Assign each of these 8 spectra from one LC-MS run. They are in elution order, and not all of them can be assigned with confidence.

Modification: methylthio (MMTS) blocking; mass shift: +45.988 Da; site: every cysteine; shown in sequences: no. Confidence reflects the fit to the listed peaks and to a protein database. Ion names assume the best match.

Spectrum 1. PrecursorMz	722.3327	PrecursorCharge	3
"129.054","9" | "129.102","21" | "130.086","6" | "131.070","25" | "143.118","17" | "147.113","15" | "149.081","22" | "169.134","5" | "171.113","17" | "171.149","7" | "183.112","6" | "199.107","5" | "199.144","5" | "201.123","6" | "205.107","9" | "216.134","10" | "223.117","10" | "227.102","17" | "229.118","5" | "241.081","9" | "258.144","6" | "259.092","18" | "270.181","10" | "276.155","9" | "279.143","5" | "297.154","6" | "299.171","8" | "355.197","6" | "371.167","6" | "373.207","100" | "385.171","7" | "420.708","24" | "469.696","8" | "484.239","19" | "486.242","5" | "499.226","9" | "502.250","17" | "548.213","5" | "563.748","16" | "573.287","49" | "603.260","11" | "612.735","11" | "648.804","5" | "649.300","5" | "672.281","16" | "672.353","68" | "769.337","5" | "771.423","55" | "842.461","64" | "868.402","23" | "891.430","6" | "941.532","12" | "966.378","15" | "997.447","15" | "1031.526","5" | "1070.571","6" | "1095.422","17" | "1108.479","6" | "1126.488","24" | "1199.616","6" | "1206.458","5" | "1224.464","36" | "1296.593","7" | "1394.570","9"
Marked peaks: 147.11 -> y_1 +K, 276.16 -> y_2 +E, 373.21 -> y_3 +P, 502.25 -> y_4 +E, 573.29 -> y_5 +A, 672.35 -> y_6 +V, 771.42 -> y_7 +V, 842.46 -> y_8 +A, 941.53 -> y_9 +V, 1070.57 -> y_10 +E, 1199.62 -> y_11 +E, 216.13 -> b_2 +SK, 603.26 -> b_5 +EEE, 966.38 -> b_8 +S(ph)PV, 1095.42 -> b_9 +E, 548.21 -> b_9++, 1224.46 -> b_10 +E, 612.74 -> b_10++, 1394.57 -> b_12 +VA, 129.10 -> y_1-H2O, 130.09 -> y_1-NH3, 258.14 -> y_2-H2O, 355.20 -> y_3-H2O, 484.24 -> y_4-H2O, 199.11 -> b_2-NH3, 672.28 -> b_6-H3PO4, 769.34 -> b_7-H3PO4, 385.17 -> b_7-H3PO4++, 868.40 -> b_8-H3PO4, 997.45 -> b_9-H3PO4, 499.23 -> b_9-H3PO4++, 1126.49 -> b_10-H3PO4, 1206.46 -> b_10-H2O, 563.75 -> b_10-H3PO4++, 1296.59 -> b_12-H3PO4, 648.80 -> b_12-H3PO4++, 143.12 -> internal VA-CO, 171.11 -> internal VA, 171.15 -> internal VV-CO, 199.14 -> internal VV, 201.12 -> internal VE-CO, 227.10 -> internal EP, 229.12 -> internal VE, 241.08 -> internal EE-H2O, 259.09 -> internal EE, 270.18 -> internal VAV, 649.30 -> b_12-H3PO4++ 13C
Peptide call: SKEEES(ph)PVEEVAVVAEPEK
Match confidence: confident

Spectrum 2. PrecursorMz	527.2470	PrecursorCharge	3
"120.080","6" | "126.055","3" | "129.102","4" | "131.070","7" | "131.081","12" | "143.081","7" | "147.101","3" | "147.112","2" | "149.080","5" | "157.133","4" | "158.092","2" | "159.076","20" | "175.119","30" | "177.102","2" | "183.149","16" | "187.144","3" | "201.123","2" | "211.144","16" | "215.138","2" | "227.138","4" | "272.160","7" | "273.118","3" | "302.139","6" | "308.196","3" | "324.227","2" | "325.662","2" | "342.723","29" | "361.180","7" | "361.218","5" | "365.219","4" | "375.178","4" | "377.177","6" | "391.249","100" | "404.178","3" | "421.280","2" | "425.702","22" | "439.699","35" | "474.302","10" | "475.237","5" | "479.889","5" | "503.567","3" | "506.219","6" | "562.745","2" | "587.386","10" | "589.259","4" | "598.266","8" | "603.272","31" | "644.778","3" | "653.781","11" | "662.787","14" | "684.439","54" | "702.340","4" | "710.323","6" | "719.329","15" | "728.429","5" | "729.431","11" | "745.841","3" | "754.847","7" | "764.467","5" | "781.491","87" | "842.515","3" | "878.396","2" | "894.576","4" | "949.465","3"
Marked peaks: no ion series assigned
Peptide call: unassigned

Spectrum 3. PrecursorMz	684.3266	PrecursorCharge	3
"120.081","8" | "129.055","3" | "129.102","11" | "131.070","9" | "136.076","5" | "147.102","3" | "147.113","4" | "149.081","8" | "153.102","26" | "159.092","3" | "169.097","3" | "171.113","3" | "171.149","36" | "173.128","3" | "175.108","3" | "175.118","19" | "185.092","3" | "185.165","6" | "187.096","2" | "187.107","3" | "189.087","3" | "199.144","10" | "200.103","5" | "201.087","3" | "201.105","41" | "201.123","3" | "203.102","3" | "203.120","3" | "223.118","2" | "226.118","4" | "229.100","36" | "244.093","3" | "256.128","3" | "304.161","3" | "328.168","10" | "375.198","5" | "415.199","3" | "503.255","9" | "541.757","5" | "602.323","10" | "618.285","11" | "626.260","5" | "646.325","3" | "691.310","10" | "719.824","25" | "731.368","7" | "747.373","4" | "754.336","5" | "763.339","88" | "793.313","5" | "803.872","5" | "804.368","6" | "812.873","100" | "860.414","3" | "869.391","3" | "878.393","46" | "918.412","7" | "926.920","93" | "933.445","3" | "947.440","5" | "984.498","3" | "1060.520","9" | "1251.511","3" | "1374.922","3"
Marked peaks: 175.12 -> y_1 +R, 304.16 -> y_2 +E, 375.20 -> y_3 +A, 503.26 -> y_4 +Q, 602.32 -> y_5 +V, 731.37 -> y_6 +E, 860.41 -> y_7 +E, 947.44 -> y_8 +S, 1060.52 -> y_9 +L, 691.31 -> y_12++ +PSD(na), 719.82 -> y_13++ +G, 763.34 -> y_14++ +S, 812.87 -> y_15++ +V, 878.39 -> y_16++ +M, 926.92 -> y_17++ +P, 618.29 -> y_17+++, 199.14 -> b_2 +VV, 754.34 -> y_14-H2O++, 803.87 -> y_15-H2O++, 869.39 -> y_16-H2O++, 918.41 -> y_17-NH3++, 171.15 -> a_2, 169.10 -> internal VS-H2O, 173.13 -> internal LS-CO, 185.09 -> internal PS, 187.11 -> internal VS, 200.10 -> internal QA, 201.09 -> internal AE, 201.11 -> internal PM-CO, 201.12 -> internal LS, 229.10 -> internal PM, 328.17 -> internal VPM, 415.20 -> internal PMVS, 804.37 -> y_15-H2O++ 13C
Peptide call: VVPMVSGPSDLSEEVQAER with a sodium ion in place of a proton (+21.982 Da); the site is not settled
Match confidence: probable

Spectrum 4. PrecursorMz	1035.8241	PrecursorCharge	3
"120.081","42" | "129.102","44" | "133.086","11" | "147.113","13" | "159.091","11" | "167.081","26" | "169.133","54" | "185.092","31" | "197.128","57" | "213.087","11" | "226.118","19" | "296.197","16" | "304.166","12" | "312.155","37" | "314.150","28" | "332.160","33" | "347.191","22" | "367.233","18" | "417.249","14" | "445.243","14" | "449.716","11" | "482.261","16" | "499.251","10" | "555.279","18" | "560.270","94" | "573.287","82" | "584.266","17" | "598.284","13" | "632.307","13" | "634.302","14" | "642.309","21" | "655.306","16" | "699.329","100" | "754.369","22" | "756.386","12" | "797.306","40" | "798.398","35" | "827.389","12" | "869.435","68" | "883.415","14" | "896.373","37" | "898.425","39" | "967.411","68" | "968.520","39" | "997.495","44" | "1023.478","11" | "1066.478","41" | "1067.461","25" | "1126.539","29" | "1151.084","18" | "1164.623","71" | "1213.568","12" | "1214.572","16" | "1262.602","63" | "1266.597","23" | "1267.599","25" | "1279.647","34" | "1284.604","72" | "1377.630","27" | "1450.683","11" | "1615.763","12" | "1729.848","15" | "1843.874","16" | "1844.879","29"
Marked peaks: 147.11 -> y_1 +K, 347.19 -> y_3 +AE, 573.29 -> y_5 +PE, 797.31 -> y_7 +GS(ph), 896.37 -> y_8 +V, 967.41 -> y_9 +A, 1066.48 -> y_10 +V, 1262.60 -> y_12 +PV, 1377.63 -> y_13 +D, 555.28 -> b_5, 642.31 -> b_6 +S, 699.33 -> b_7 +G, 827.39 -> b_8 +Q, 898.43 -> b_9 +A, 449.72 -> b_9++, 997.50 -> b_10 +V, 499.25 -> b_10++, 1126.54 -> b_11 +E, 1213.57 -> b_12 +S, 1284.60 -> b_13 +A, 1615.76 -> b_16 +PSF, 1843.87 -> b_18 +ID, 129.10 -> y_1-H2O, 798.40 -> y_8-H3PO4, 869.44 -> y_9-H3PO4, 1164.62 -> y_12-H3PO4, 1279.65 -> y_13-H3PO4, 226.12 -> b_2-H2O, 598.28 -> b_12-H2O++, 1266.60 -> b_13-H2O, 1450.68 -> b_15-H2O, 167.08 -> internal PS-H2O, 169.13 -> internal PV-CO, 185.09 -> internal PS, 197.13 -> internal PV, 213.09 -> internal DP, 296.20 -> internal PVV, 312.16 -> internal PVD, 314.15 -> internal PSF-H2O, 332.16 -> internal PSF, 367.23 -> internal PVVA, 445.24 -> internal PSFI, 560.27 -> internal PSFID, 584.27 -> internal PVDSGQ, 120.08 -> immonium F, 1214.57 -> b_12 13C, 1267.60 -> b_13-H2O 13C, 1844.88 -> b_18 13C
Peptide call: DKPVDSGQAVESAPSFIDPVVAVGS(ph)PEAEK
Match confidence: confident

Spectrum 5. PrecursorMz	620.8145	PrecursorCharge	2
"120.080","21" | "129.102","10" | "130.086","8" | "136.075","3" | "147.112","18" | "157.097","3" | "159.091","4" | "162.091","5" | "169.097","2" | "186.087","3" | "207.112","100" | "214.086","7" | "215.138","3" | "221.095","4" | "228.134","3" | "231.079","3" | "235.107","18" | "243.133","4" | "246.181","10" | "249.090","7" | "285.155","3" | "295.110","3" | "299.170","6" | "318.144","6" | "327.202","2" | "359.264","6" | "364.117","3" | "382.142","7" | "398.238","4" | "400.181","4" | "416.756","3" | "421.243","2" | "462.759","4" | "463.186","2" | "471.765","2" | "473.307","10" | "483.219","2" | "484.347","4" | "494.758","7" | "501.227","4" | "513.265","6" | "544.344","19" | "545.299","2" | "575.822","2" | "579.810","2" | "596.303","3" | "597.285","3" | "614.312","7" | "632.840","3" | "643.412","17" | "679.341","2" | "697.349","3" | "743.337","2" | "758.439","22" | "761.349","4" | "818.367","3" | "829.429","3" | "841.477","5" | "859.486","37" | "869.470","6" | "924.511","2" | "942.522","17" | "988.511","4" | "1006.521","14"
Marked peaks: 147.11 -> y_1 +K, 246.18 -> y_2 +V, 359.26 -> y_3 +L, 473.31 -> y_4 +N, 544.34 -> y_5 +A, 643.41 -> y_6 +V, 758.44 -> y_7 +D, 859.49 -> y_8 +T, 1006.52 -> y_9 +M(ox), 235.11 -> b_2 +SF, 382.14 -> b_3 +M(ox), 129.10 -> y_1-H2O, 130.09 -> y_1-NH3, 841.48 -> y_8-H2O, 421.24 -> y_8-H2O++, 942.52 -> y_9-CH4SO, 988.51 -> y_9-H2O, 494.76 -> y_9-H2O++, 318.14 -> b_3-CH4SO, 818.37 -> b_8-CH4SO, 207.11 -> a_2, 186.09 -> internal AN, 221.10 -> internal M(ox)T-CO, 228.13 -> internal NL, 231.08 -> internal M(ox)T-H2O, 249.09 -> internal M(ox)T, 285.16 -> internal VAN, 295.11 -> internal FM(ox), 299.17 -> internal ANL, 327.20 -> internal NLV, 364.12 -> internal M(ox)TD, 398.24 -> internal VANL, 400.18 -> internal DVAN, 463.19 -> internal M(ox)TDV, 120.08 -> immonium F
Peptide call: SFM(ox)TDVANLVK
Match confidence: confident

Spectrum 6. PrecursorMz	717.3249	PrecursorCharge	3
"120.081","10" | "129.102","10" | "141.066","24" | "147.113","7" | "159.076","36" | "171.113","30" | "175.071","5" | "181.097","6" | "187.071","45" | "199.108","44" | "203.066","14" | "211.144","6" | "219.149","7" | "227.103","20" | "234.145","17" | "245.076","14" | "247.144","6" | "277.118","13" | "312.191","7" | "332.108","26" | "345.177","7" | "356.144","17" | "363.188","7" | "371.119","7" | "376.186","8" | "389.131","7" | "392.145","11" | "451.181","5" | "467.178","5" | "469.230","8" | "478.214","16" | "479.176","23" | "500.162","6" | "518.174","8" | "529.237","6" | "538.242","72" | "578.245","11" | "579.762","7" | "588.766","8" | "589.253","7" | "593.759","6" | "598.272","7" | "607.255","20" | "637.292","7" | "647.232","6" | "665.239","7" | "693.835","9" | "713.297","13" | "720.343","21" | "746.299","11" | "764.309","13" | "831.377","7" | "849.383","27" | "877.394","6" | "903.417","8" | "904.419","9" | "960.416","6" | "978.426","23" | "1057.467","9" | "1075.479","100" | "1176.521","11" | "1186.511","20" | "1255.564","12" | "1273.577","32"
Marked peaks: 147.11 -> y_1 +K, 234.15 -> y_2 +S, 363.19 -> y_3 +E, 478.21 -> y_4 +D, 607.26 -> y_5 +E, 720.34 -> y_6 +L, 849.38 -> y_7 +E, 978.43 -> y_8 +E, 538.24 -> y_9++ +P, 1176.52 -> y_10 +T, 588.77 -> y_10++, 1273.58 -> y_11 +P, 637.29 -> y_11++, 693.84 -> y_12++ +L, 187.07 -> b_2 +GE, 389.13 -> b_4 +SD, 518.17 -> b_5 +E, 665.24 -> b_6 +F, 764.31 -> b_7 +V, 877.39 -> b_8 +L, 129.10 -> y_1-H2O, 345.18 -> y_3-H2O, 831.38 -> y_7-H2O, 960.42 -> y_8-H2O, 529.24 -> y_9-H2O++, 579.76 -> y_10-H2O++, 1255.56 -> y_11-H2O, 371.12 -> b_4-H2O, 500.16 -> b_5-H2O, 647.23 -> b_6-H2O, 746.30 -> b_7-H2O, 159.08 -> a_2, 1075.48 -> precursor++, 171.11 -> internal PT-CO, 175.07 -> internal SD-CO, 181.10 -> internal PT-H2O, 199.11 -> internal PT, 203.07 -> internal SD, 211.14 -> internal LP, 219.15 -> internal FV-CO, 227.10 -> internal PE, 245.08 -> internal DE, 247.14 -> internal FV, 277.12 -> internal EF, 312.19 -> internal LPT, 332.11 -> internal ESD, 356.14 -> internal PEE, 376.19 -> internal EFV, 392.15 -> internal DEF, 469.23 -> internal PEEL, 479.18 -> internal SDEF, 598.27 -> internal PEELE, 713.30 -> internal PEELED, 120.08 -> immonium F
Peptide call: GESDEFVLPTPEELEDESK
Match confidence: confident

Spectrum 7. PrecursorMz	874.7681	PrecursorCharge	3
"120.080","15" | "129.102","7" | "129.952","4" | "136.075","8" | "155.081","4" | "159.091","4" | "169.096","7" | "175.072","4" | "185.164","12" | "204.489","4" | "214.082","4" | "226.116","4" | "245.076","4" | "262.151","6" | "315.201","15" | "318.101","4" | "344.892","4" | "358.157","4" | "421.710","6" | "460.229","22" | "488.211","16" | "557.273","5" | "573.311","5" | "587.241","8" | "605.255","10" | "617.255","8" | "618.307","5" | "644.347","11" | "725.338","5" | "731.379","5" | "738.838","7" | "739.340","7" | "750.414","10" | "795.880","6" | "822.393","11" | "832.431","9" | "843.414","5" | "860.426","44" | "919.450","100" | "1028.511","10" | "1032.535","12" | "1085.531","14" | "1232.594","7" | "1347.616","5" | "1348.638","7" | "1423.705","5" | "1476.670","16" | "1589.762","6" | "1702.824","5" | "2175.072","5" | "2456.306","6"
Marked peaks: 315.20 -> y_3 +PAK, 618.31 -> y_6 +SSE, 822.39 -> y_8 +GF, 919.45 -> y_9 +P, 460.23 -> y_9++, 1032.54 -> y_10 +L, 573.31 -> b_5, 644.35 -> b_6 +A, 731.38 -> b_7 +S, 860.43 -> b_8 +E, 1028.51 -> b_10 +PA, 1085.53 -> b_11 +G, 1232.59 -> b_12 +F, 1347.62 -> b_13 +D, 1476.67 -> b_14 +E, 738.84 -> b_14++, 1589.76 -> b_15 +L, 1702.82 -> b_16 +L, 129.10 -> y_1-H2O, 421.71 -> b_8-H2O++, 832.43 -> a_8, 155.08 -> internal PG, 169.10 -> internal PA, 175.07 -> internal SS, 226.12 -> internal PAG, 245.08 -> internal DE, 358.16 -> internal DEL, 488.21 -> internal PAGFD, 605.26 -> internal PGFSSE, 617.26 -> internal PAGFDE, 120.08 -> immonium F, 739.34 -> b_14++ 13C
Peptide call: RTPFAASEPAGFDELLPGFSSEPAK with an M+1 precursor
Match confidence: confident

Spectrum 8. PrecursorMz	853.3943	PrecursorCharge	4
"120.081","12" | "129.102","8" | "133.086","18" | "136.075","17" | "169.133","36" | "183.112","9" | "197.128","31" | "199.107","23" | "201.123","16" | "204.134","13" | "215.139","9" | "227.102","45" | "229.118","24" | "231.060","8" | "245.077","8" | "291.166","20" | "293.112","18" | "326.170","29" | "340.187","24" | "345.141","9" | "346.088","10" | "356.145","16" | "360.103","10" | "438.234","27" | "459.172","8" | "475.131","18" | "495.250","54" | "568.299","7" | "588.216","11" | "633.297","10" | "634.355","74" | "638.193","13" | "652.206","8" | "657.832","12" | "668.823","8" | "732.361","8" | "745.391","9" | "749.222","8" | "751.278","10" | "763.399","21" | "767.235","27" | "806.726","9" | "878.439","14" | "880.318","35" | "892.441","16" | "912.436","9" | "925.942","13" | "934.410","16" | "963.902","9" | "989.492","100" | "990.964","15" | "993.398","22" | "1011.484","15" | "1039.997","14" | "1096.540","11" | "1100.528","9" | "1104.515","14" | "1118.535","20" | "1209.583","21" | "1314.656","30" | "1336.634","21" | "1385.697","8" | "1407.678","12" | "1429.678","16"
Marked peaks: 204.13 -> y_2 +GK, 291.17 -> y_3 +S, 438.23 -> y_4 +F, 634.36 -> y_6 +PV, 763.40 -> y_7 +E, 892.44 -> y_8 +E, 989.49 -> y_9 +P, 495.25 -> y_9++, 1336.63 -> y_12 +PVE(na), 668.82 -> y_12++, 1407.68 -> y_13 +A, 925.94 -> y_17++, 1040.00 -> y_19++ +VE, 1096.54 -> y_20++ +L, 1209.58 -> y_22++ +PE, 229.12 -> b_2 +ID, 459.17 -> b_4 +DD, 588.22 -> b_5 +E, 751.28 -> b_6 +Y, 880.32 -> b_7 +E, 993.40 -> b_8 +I, 129.10 -> y_1-H2O, 745.39 -> y_7-H2O, 201.12 -> a_2, 169.13 -> internal PV-CO, 197.13 -> internal PV, 199.11 -> internal PE-CO, 227.10 -> internal PE, 231.06 -> internal DD, 245.08 -> internal DE, 293.11 -> internal EY, 326.17 -> internal EPV, 340.19 -> internal EIP, 345.14 -> internal SEQ, 346.09 -> internal DDD, 356.15 -> internal PEE, 360.10 -> internal DDE, 475.13 -> internal DDDE, 568.30 -> internal PELVE, 120.08 -> immonium F, 136.08 -> immonium Y
Peptide call: IDDDEYEIPELVESEQVAPVEPEEPVFSGK plus a sodium ion in place of a proton (+21.982 Da), site not determined
Match confidence: probable

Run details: The sample originates from Marchantia polymorpha. The proteins underwent trypsin digestion. The spectra come from Orbitrap Exploris 480, and fragmentation was by HCD.